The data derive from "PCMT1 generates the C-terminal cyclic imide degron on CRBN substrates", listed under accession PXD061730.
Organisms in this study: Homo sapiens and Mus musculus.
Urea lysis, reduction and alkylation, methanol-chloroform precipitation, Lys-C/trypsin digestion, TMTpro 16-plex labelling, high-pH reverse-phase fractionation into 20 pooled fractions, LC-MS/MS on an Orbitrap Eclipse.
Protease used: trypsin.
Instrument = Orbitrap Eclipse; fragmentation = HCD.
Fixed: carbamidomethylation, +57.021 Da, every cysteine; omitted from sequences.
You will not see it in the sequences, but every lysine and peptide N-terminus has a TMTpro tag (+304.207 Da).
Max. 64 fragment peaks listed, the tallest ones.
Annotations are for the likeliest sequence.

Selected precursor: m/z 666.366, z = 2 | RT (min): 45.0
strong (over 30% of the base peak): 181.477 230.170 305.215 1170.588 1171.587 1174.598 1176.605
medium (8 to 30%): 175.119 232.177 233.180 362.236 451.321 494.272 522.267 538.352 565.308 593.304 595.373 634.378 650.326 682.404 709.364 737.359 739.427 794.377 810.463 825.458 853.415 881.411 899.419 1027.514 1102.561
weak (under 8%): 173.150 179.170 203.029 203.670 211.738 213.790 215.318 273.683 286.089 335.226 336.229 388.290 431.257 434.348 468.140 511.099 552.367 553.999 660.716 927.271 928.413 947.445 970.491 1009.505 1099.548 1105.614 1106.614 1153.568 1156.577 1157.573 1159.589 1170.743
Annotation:
451.321	y1
538.352	y2
595.373	y3
682.404	y4
739.427	y5
810.463	y6
970.491	y7
362.236	b1
522.267	b2
593.304	b3
650.326	b4
737.359	b5
794.377	b6
881.411	b7
494.272	a2
565.308	a3
709.364	a5
853.415	a7
305.215	tag ion
Potential peptides: {"GCAGSGSK": "99%"}
Modified residues: only the fixed ones | Chemical formula: C42[13C]14H96N12[15N]4O18S | Intensity explained: 33% | Organism: Mus musculus